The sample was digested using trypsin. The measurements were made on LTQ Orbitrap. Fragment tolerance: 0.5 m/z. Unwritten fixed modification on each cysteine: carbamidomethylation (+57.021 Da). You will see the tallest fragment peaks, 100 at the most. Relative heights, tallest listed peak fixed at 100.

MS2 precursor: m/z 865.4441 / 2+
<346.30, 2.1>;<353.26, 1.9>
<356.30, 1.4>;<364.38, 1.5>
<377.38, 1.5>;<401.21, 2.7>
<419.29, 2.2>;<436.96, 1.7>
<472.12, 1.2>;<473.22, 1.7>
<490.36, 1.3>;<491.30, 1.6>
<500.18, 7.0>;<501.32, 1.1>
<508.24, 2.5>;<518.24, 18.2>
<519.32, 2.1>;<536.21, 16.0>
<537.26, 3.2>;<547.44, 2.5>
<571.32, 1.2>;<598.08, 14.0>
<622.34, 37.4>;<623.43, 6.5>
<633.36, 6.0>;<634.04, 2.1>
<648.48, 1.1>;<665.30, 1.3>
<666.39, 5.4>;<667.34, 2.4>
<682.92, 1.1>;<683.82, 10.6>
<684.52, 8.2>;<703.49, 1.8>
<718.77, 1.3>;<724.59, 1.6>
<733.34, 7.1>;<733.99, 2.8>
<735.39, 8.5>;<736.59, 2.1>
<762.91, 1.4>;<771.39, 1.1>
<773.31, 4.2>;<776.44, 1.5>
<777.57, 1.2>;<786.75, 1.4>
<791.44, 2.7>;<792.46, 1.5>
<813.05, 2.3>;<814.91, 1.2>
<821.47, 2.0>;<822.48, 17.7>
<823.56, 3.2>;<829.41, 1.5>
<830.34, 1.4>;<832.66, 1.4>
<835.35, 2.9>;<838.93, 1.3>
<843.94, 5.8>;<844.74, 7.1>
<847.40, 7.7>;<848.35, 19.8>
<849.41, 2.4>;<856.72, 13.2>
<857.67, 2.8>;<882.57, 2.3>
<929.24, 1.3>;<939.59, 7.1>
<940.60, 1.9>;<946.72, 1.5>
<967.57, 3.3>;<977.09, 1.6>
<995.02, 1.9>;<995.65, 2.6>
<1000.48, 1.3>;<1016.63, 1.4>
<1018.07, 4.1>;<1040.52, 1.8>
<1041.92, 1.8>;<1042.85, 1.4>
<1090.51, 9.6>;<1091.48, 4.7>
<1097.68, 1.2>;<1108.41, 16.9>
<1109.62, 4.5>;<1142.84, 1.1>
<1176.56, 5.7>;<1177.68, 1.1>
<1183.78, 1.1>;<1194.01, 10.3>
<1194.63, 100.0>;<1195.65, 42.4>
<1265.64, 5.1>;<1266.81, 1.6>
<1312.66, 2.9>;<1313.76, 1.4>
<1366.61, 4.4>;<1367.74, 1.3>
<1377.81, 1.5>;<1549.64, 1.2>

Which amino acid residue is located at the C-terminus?
It is arginine (R).

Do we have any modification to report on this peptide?
Yes. Modification(s): a heavy SILAC label on R17.

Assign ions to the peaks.
622.34 -> y6; 735.39 -> y7 +L; 882.57 -> y8 +F; 939.59 -> y9 +G; 1194.63 -> y12 +PGT; 598.08 -> y12^2+; 1265.64 -> y13 +A; 1366.61 -> y14 +T; 683.82 -> y14^2+; 733.34 -> y15^2+ +V; 536.21 -> b5; 633.36 -> b6 +P; 791.44 -> b8 +GT; 848.35 -> b9 +G; 995.65 -> b10 +F; 1108.41 -> b11 +L; 1176.56 -> y12-18; 346.30 -> b3-18; 518.24 -> b5-18; 773.31 -> b8-18; 1090.51 -> b11-18; 967.57 -> a10; 856.72 -> precursor-18^2+; 519.32 -> b5-18 iso1; 537.26 -> b5 iso1; 623.43 -> y6 iso1; 736.59 -> y7 iso1; 792.46 -> b8 iso1; 849.41 -> b9 iso1; 940.60 -> y9 iso1; 1091.48 -> b11-18 iso1; 1177.68 -> y12-18 iso1; 1195.65 -> y12 iso1; 1266.81 -> y13 iso1; 1367.74 -> y14 iso1

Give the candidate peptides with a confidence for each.
TYVTAPGTGFLPGDTAR(+6.02) (prob. 99%)

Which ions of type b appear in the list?
b5, b6, b8, b9, b10 and b11.

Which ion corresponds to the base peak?
Peak m/z 1194.63 -> y12: the last 12 residues (PGTGFLPGDTAR), charge 1+.